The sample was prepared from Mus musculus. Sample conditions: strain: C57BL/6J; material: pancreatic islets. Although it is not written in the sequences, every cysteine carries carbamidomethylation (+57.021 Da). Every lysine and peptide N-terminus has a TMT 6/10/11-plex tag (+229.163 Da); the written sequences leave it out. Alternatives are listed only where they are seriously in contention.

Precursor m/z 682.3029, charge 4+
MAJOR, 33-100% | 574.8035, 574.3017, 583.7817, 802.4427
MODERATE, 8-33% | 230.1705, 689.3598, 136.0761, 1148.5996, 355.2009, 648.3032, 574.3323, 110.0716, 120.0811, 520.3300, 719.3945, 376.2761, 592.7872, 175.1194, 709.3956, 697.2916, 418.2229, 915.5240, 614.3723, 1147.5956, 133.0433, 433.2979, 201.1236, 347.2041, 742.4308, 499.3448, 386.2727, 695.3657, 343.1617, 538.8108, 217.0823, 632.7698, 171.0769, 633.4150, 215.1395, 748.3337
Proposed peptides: none found